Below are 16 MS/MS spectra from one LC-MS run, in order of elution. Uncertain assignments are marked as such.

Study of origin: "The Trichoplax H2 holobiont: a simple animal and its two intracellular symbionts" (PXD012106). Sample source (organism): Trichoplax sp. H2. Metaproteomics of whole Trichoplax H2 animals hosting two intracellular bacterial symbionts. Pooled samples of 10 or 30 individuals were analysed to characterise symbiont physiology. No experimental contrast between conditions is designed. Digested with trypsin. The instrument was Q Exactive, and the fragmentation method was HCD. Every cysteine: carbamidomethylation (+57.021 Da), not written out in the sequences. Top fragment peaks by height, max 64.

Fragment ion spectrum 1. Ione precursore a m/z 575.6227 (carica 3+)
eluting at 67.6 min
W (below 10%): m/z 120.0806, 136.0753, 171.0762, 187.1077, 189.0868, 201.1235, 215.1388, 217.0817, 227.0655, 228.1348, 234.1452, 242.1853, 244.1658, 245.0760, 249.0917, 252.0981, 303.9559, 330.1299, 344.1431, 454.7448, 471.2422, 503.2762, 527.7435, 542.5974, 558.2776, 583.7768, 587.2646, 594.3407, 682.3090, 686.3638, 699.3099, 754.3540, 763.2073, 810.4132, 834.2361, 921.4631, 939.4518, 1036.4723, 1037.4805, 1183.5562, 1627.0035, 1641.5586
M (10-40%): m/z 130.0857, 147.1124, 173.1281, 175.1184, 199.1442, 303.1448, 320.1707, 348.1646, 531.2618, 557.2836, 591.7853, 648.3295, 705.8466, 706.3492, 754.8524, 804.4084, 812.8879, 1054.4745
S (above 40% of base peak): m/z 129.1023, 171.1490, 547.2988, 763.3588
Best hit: VVDDLKDESEQYRK with an M+1 precursor (secure)
Identified fragments:
147.1124: y1 +K
594.3407: y4 +QYR
810.4132: y6 +SE
939.4518: y7 +E
1054.4745: y8 +D
527.7435: y8^2+
591.7853: y9^2+ +K
648.3295: y10^2+ +L
705.8466: y11^2+ +D
763.3588: y12^2+ +D
812.8879: y13^2+ +V
199.1442: b2 +VV
129.1023: y1-H2O
130.0857: y1-NH3
706.3492: y5-NH3
1036.4723: y8-H2O
754.3540: y12-H2O^2+
754.8524: y12-NH3^2+
171.1490: a2
189.0868: internal ES-CO
217.0817: internal ES
227.0655: internal DE-H2O
242.1853: internal LK
245.0760: internal DE
320.1707: internal YR
330.1299: internal VDD
344.1431: internal DDL
136.0753: imm Y
1037.4805: y8-H2O 13C

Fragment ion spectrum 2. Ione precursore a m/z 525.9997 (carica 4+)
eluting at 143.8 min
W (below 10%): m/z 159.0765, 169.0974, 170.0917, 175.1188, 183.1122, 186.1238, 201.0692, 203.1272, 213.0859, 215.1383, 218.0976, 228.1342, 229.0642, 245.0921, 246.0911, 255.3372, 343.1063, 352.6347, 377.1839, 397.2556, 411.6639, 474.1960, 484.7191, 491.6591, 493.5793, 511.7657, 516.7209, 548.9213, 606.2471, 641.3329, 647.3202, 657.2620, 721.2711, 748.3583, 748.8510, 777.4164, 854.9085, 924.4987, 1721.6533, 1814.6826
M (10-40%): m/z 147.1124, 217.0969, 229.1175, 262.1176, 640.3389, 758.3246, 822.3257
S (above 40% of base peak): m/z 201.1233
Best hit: FNMNVSDRDPN[+0.9840]GINEHLK (favoured)
Identified fragments:
147.1124: y1 +K
397.2556: y3 +HL
640.3389: y5 +NE
511.7657: y9^2+
748.3583: y13^2+
854.9085: y15^2+ +NV
262.1176: b2 +FN
245.0921: b2-NH3

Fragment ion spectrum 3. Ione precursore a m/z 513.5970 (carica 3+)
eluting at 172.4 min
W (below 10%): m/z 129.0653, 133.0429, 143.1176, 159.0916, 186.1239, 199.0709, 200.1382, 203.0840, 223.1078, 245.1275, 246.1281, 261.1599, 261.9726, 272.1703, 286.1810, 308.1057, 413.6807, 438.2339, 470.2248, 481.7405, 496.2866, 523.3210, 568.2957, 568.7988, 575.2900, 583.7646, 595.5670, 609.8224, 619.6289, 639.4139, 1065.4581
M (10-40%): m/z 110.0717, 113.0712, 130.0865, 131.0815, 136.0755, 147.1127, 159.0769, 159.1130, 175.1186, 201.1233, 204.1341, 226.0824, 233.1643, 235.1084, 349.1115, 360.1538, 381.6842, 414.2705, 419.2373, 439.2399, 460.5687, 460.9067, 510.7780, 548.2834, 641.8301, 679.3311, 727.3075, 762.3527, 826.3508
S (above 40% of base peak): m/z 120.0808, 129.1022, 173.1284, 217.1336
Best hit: GTPFDFM[+15.9949]SPKPIGK with an M+1 precursor (secure)
Identified fragments:
147.1127: y1 +K
204.1341: y2 +G
159.1130: y3^2+ +I
414.2705: y4 +P
639.4139: y6 +PK
510.7780: y9^2+ +FM[+15.9949]S
568.2957: y10^2+ +D
641.8301: y11^2+ +F
460.5687: y12^3+ +P
159.0769: b2 +GT
129.1022: y1-H2O
130.0865: y1-NH3
186.1239: y2-H2O
131.0815: a2
360.1538: internal PFD
120.0808: imm F
460.9067: y12^3+ 13C
568.7988: y10^2+ 13C

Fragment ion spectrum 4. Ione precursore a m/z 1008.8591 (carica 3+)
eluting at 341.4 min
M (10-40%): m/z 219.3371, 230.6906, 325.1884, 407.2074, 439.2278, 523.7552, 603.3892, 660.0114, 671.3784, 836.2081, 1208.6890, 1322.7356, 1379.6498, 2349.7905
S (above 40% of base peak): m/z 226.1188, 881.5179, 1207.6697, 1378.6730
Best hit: YTHLDIAGSSGLYPQVNPTGAPLPSLAQR with an M+1 precursor (uncertain)
Identified fragments:
671.3784: y6
881.5179: y8 +PL
1207.6697: y12
1378.6730: b13
226.1188: internal PQ
325.1884: internal PQV
439.2278: internal PQVN

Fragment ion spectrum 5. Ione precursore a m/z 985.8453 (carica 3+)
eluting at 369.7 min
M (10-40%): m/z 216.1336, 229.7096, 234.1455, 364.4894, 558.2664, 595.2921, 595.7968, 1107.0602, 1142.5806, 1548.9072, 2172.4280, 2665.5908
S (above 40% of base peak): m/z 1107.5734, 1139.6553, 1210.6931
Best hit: IGVCGAIAGYNDSQPLQAPLFHGQLISK with an M+1 precursor (probable)
Identified fragments:
234.1455: y2 +SK
1139.6553: y10
1210.6931: y11 +A
1548.9072: y14 +PLQ
1107.0602: y20^2+
1142.5806: y21^2+ +A
558.2664: b6
216.1336: y2-H2O

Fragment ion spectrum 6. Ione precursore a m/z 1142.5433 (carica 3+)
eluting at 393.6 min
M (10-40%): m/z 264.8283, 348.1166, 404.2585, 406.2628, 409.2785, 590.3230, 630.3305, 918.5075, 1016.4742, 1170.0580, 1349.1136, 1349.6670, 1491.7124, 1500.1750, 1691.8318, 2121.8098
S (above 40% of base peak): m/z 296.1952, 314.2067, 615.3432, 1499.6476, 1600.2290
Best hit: IISIGEDNMICM[+15.9949]WEINTENQVSQLGETKR with an M+1 precursor (uncertain); or IISIGEDNM[+15.9949]ICMWEINTENQVSQLGETKR with an M+1 precursor (uncertain)
Identified fragments under the best match:
404.2585: y3 +TKR
590.3230: y5 +GE
918.5075: y8 +SQL
630.3305: y11^2+ +NQV
1170.0580: y19^2+
1349.1136: y22^2+ +NMI
1499.6476: y25^2+ +GED
314.2067: b3 +IIS
296.1952: b3-H2O
409.2785: b4-H2O

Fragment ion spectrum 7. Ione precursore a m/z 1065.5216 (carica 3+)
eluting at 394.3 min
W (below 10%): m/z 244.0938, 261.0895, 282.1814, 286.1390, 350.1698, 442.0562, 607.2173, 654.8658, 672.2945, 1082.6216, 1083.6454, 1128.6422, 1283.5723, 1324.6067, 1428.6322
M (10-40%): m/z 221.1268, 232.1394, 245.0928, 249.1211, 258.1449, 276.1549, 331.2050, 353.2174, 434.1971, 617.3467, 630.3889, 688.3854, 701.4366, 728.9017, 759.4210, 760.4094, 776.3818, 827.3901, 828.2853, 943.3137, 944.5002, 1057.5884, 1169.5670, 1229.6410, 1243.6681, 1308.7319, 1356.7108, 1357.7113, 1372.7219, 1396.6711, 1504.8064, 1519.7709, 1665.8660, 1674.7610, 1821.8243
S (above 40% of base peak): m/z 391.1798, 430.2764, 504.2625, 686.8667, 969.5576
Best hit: VNLIGEHTDYNDGFVFPM[+15.9949]ALQDATVVVGR with an M+1 precursor (probable)
Identified fragments:
232.1394: y2 +GR
331.2050: y3 +V
430.2764: y4 +V
630.3889: y6 +TV
701.4366: y7 +A
944.5002: y9 +QD
1057.5884: y10 +L
1128.6422: y11 +A
1372.7219: y13 +PM[+15.9949]
686.8667: y13^2+
1519.7709: y14 +F
760.4094: y14^2+
1428.6322: b13
1674.7610: b15 +FV
1821.8243: b16 +F
654.8658: y13-CH4SO^2+
1324.6067: b24-NH3^2+
672.2945: internal PM[+15.9949]ALQD

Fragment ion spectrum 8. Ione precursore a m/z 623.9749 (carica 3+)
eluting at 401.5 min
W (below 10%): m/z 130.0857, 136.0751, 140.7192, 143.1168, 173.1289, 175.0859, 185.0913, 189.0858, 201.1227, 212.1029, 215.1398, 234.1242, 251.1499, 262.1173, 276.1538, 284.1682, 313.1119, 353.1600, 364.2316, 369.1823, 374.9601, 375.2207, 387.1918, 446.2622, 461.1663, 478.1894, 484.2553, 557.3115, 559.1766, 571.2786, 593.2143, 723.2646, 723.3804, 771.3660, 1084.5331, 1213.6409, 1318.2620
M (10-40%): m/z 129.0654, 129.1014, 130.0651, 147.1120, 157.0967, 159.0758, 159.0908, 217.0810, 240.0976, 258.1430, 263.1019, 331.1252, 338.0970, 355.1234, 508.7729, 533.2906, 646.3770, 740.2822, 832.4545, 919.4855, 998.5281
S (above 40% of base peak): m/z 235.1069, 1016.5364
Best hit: DFSENFLPSWLSAVEK with an M+1 precursor (secure)
Identified fragments:
147.1120: y1 +K
276.1538: y2 +E
375.2207: y3 +V
446.2622: y4 +A
533.2906: y5 +S
646.3770: y6 +L
832.4545: y7 +W
919.4855: y8 +S
1016.5364: y9 +P
508.7729: y9^2+
263.1019: b2 +DF
593.2143: b5 +SEN
740.2822: b6 +F
129.1014: y1-H2O
130.0857: y1-NH3
258.1430: y2-H2O
998.5281: y9-H2O
461.1663: b4-H2O
723.2646: b6-NH3
235.1069: a2
157.0967: internal PS-CO
159.0758: internal SA
173.1289: internal LS-CO
185.0913: internal PS
189.0858: internal SE-CO
201.1227: internal LS
217.0810: internal SE
234.1242: internal NF-CO
262.1173: internal NF
313.1119: internal SEN-H2O
331.1252: internal SEN
478.1894: internal FSEN
484.2553: internal LPSW
159.0908: imm W

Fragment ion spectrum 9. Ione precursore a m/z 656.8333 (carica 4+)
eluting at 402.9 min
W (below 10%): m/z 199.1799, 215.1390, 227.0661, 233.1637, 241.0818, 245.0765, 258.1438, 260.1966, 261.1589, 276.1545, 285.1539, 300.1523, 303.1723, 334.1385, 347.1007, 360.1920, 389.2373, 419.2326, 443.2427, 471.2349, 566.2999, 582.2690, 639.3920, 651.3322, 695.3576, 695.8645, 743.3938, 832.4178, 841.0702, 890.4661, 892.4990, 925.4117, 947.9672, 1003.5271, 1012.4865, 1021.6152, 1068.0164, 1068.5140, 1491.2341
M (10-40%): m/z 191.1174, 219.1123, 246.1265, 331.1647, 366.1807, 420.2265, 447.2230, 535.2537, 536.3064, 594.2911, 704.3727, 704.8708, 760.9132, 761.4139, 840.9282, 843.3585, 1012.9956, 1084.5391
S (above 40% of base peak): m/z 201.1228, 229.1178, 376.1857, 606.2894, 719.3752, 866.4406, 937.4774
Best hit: IGNWQEDVCLEEEKLKDFLEK with an M+2 precursor (probable)
Identified fragments:
276.1545: y2 +EK
389.2373: y3 +L
536.3064: y4 +F
651.3322: y5 +D
892.4990: y7 +LK
704.3727: y11^2+
760.9132: y12^2+ +L
840.9282: y13^2+ +C
890.4661: y14^2+ +V
947.9672: y15^2+ +D
1012.4865: y16^2+ +E
285.1539: b3 +IGN
471.2349: b4 +W
843.3585: b7 +QED
258.1438: y2-H2O
761.4139: y6-H2O
695.3576: y11-H2O^2+
695.8645: y11-NH3^2+
832.4178: y13-NH3^2+
1068.0164: y17-NH3^2+
582.2690: b5-NH3
925.4117: b8-NH3
704.8708: y11^2+ 13C
1012.9956: y16^2+ 13C
1068.5140: y17-NH3^2+ 13C

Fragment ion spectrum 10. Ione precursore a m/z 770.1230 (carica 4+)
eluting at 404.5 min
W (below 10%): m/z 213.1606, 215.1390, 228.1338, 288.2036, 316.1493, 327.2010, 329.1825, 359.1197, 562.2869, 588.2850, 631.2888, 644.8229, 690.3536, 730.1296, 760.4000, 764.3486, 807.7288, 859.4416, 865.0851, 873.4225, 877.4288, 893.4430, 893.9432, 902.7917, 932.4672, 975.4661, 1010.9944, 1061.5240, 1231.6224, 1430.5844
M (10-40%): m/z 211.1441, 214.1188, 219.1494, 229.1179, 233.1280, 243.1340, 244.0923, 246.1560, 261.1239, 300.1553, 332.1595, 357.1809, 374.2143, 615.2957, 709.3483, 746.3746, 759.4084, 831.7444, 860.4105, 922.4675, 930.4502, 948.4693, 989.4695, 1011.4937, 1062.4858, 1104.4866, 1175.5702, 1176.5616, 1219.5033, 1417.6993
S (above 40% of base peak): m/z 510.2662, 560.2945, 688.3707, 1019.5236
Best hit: DAGLEFEKGDILEIVNLDDENWWQAR with an M+2 precursor (probable); or DAGLEFEKGDILEIVN[+0.9840]LDDENWWQAR with an M+1 precursor (outside chance)
Identified fragments under the best match:
246.1560: y2 +AR
374.2143: y3 +Q
560.2945: y4 +W
746.3746: y5 +W
860.4105: y6 +N
989.4695: y7 +E
1104.4866: y8 +D
1219.5033: y9 +D
244.0923: b3 +DAG
357.1809: b4 +L
1062.4858: b10
1175.5702: b11 +I
588.2850: b11^2+
644.8229: b12^2+ +L
1417.6993: b13 +E
709.3483: b13^2+
764.3486: y12-H2O^2+
329.1825: a4
300.1553: internal GLE
327.2010: internal IVN
359.1197: internal DEN

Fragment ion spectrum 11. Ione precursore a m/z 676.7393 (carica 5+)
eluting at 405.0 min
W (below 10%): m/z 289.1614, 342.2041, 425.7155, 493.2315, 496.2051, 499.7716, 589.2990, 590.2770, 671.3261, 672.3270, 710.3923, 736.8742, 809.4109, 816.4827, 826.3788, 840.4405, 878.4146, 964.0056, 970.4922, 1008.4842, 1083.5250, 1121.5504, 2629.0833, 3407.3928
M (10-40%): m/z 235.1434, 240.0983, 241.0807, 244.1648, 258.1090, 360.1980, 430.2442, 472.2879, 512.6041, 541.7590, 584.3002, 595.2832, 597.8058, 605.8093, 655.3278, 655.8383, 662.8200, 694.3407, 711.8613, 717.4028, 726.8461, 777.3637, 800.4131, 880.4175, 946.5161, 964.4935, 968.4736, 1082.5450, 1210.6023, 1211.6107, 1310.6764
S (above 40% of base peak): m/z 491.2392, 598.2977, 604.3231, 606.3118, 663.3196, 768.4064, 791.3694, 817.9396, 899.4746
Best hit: VKDDHPWFGIEQEYVLLDHEKPLCWPK with an M+1 precursor (secure)
Identified fragments:
244.1648: y2 +PK
430.2442: y3 +W
590.2770: y4 +C
800.4131: y6 +PL
597.8058: y9^2+ +HEK
655.3278: y10^2+ +D
711.8613: y11^2+ +L
768.4064: y12^2+ +L
512.6041: y12^3+
817.9396: y13^2+ +V
899.4746: y14^2+ +Y
964.0056: y15^2+ +E
595.2832: b5
878.4146: b7 +PW
541.7590: b9^2+ +FG
598.2977: b10^2+ +I
662.8200: b11^2+ +E
726.8461: b12^2+ +Q
791.3694: b13^2+ +E
1083.5250: y17-H2O^2+
589.2990: b10-H2O^2+
240.0983: internal EQ-H2O
258.1090: internal EQ
342.2041: internal LLD
663.3196: b11^2+ 13C

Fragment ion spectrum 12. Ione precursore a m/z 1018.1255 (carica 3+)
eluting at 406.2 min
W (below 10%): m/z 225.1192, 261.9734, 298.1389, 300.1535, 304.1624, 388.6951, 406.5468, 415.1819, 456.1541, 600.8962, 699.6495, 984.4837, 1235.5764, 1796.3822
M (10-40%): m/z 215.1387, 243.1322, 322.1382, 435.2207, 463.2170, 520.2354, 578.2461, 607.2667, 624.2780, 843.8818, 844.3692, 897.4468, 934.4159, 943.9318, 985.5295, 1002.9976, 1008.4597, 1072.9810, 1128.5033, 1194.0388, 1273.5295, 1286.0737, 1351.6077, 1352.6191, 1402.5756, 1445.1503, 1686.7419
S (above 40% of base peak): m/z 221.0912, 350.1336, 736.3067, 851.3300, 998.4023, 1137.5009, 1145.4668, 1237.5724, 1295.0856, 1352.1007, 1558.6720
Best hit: YGELDSIEEESLKGVEQFFDESSEER with an M+1 precursor (secure)
Identified fragments:
304.1624: y2 +ER
520.2354: y4 +SE
607.2667: y5 +S
736.3067: y6 +E
851.3300: y7 +D
998.4023: y8 +F
1145.4668: y9 +F
1273.5295: y10 +Q
1402.5756: y11 +E
1558.6720: y13 +GV
1686.7419: y14 +K
843.8818: y14^2+
943.9318: y16^2+ +SL
1008.4597: y17^2+ +E
1072.9810: y18^2+ +E
1137.5009: y19^2+ +E
1194.0388: y20^2+ +I
1237.5724: y21^2+ +S
1295.0856: y22^2+ +D
1351.6077: y23^2+ +L
221.0912: b2 +YG
350.1336: b3 +E
463.2170: b4 +L
578.2461: b5 +D
1128.5033: y19-H2O^2+
1286.0737: y22-H2O^2+
322.1382: a3
435.2207: a4
215.1387: internal EL-CO
243.1322: internal EL
300.1535: internal GEL
415.1819: internal GELD
1352.1007: y23^2+ 13C

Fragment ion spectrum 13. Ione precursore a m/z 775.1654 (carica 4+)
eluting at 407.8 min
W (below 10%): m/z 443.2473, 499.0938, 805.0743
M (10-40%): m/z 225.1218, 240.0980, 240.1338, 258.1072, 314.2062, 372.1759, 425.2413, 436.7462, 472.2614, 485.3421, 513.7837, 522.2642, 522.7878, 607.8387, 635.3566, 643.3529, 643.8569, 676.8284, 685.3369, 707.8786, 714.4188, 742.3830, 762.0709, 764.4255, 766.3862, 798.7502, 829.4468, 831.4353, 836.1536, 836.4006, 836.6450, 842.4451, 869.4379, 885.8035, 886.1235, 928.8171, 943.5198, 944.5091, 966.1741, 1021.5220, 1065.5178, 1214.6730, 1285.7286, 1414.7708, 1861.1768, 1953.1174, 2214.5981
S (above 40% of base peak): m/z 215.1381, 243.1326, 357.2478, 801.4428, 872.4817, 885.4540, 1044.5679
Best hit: SILEEIEKLEQQELEAGLTAASNDKPLK with an M+1 precursor (secure)
Identified fragments:
357.2478: y3 +PLK
485.3421: y4 +K
714.4188: y6 +ND
801.4428: y7 +S
872.4817: y8 +A
436.7462: y8^2+
943.5198: y9 +A
472.2614: y9^2+
1044.5679: y10 +T
522.7878: y10^2+
1214.6730: y12 +GL
607.8387: y12^2+
1285.7286: y13 +A
643.3529: y13^2+
1414.7708: y14 +E
707.8786: y14^2+
764.4255: y15^2+ +L
1021.5220: y19^2+
842.4451: y23^3+
885.4540: y24^3+ +E
966.1741: y26^3+ +LE
314.2062: b3 +SIL
443.2473: b4 +E
513.7837: y10-H2O^2+
425.2413: b4-H2O
215.1381: internal LT
225.1218: internal LE-H2O
240.0980: internal EQ-H2O
243.1326: internal LE
258.1072: internal EQ
372.1759: internal LEE
643.8569: y13^2+ 13C

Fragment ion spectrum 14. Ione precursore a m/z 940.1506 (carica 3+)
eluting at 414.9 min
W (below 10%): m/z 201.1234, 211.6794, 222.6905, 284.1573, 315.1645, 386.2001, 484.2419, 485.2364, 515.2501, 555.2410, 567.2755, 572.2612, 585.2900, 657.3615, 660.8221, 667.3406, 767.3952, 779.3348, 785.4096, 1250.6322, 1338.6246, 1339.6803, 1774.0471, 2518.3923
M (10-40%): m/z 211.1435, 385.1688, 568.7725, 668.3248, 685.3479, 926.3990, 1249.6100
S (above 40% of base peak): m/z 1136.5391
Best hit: LSNAEGIPTADVTSLVLPLFSCLEDR with an M+1 precursor (probable)
Identified fragments:
779.3348: y6
926.3990: y7 +F
1136.5391: y9 +PL
568.7725: y9^2+
1249.6100: y10 +L
201.1234: b2 +LS
315.1645: b3 +N
386.2001: b4 +A
515.2501: b5 +E
572.2612: b6 +G
685.3479: b7 +I
555.2410: b6-NH3
667.3406: b7-H2O
668.3248: b7-NH3
1338.6246: b14-H2O
211.1435: internal IP
385.1688: internal PTAD

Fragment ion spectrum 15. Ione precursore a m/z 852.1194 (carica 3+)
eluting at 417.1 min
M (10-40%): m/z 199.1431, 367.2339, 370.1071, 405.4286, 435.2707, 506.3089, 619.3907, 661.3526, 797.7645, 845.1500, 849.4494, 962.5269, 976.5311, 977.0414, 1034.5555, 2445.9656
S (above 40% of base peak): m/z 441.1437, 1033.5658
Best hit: VVFESVVGNGIFGDVALDDIAFLR with an M+2 precursor (probable)
Identified fragments:
435.2707: y3 +FLR
506.3089: y4 +A
619.3907: y5 +I
849.4494: y7 +DD
962.5269: y8 +L
1033.5658: y9 +A
199.1431: b2 +VV
661.3526: b6

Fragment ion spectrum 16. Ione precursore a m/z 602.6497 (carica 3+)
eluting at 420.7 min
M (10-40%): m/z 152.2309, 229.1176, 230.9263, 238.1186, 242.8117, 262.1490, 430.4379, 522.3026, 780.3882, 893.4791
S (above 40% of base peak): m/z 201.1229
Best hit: DLDPGTISLIEEFLSR with an M+1 precursor (probable)
Identified fragments:
262.1490: y2 +SR
522.3026: y4 +FL
780.3882: y6 +EE
893.4791: y7 +I
229.1176: b2 +DL
201.1229: a2